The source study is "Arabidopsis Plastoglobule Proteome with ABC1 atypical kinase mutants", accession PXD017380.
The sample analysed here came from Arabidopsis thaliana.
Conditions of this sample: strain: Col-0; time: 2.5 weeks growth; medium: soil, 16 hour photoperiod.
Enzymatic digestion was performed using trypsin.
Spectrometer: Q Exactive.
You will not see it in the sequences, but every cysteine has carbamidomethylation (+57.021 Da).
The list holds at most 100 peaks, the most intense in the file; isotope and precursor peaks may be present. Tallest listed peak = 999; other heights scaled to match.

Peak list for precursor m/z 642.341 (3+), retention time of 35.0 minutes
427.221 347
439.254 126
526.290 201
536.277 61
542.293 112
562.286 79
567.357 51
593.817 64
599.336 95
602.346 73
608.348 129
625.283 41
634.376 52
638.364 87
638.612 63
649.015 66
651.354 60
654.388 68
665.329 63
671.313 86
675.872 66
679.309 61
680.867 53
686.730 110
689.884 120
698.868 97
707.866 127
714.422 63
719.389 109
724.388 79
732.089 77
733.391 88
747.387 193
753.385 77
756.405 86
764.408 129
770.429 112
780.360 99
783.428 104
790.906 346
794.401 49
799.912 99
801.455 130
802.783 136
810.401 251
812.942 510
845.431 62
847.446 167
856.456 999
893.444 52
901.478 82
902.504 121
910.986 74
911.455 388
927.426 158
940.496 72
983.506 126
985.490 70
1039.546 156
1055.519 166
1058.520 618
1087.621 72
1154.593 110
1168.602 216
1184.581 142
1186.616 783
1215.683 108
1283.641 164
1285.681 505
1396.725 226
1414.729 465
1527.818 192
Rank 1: NVSPIEVKFTGKQSYDL (confidence 99%)
Calculated mass: 1923.9942 Da | Bonds covered: 11 of 16 | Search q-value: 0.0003 | Residues whose order the peaks leave open: N1-V2, Q13-L17
Peak labels: 625.283 is y5, 753.385 is y6, 810.401 is y7, 911.455 is y8, 1058.520 is y9, 1186.616 is y10, 593.817 is y10^2, 1285.681 is y11, 1414.729 is y12, 707.866 is y12^2, 1527.818 is y13, 764.408 is y13^2, 812.942 is y14^2, 542.293 is y14^3, 856.456 is y15^2, 893.444 is y8-H2O, 1168.602 is y10-H2O, 1396.725 is y12-H2O, 698.868 is y12-H2O^2, 847.446 is y15-H2O^2, 427.221 is int SPIE, 567.357 is int PIEVK, 714.422 is int PIEVKF